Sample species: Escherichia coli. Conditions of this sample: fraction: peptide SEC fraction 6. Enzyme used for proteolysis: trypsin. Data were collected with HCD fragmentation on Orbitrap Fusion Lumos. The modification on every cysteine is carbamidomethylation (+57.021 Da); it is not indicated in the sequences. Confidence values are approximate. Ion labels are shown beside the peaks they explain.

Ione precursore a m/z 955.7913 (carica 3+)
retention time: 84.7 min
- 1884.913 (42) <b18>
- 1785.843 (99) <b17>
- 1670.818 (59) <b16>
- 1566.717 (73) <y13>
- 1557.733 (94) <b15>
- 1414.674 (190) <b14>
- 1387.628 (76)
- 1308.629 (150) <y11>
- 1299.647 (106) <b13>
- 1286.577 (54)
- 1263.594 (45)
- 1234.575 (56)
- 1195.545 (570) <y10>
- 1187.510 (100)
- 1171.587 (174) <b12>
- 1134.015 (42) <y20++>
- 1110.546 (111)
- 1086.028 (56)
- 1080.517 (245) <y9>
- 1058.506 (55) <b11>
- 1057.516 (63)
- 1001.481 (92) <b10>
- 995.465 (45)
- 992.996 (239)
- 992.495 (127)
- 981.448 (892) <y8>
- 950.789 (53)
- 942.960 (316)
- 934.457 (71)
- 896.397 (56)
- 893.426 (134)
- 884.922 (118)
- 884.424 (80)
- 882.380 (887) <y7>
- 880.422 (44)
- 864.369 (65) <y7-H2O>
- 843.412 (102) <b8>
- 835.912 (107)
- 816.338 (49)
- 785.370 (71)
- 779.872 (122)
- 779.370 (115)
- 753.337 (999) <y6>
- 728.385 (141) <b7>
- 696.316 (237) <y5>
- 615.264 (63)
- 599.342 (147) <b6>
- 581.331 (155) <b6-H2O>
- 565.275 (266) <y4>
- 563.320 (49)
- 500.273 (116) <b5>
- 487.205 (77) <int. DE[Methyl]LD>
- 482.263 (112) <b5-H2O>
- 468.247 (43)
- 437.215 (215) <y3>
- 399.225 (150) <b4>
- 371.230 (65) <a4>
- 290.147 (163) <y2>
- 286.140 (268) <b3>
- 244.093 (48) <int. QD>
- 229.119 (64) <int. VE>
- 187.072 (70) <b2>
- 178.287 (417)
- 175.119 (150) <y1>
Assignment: EGVITVEDGTGLQDE[Methyl]LDVVEGMQFDR
Probability correct: 70%
Next best: GEVITVEDGTGLQDE[Methyl]LDVVEGMQFDR [10%]; EGVITVEDGTGLQD[Methyl]ELDVVEGMQFDR [10%]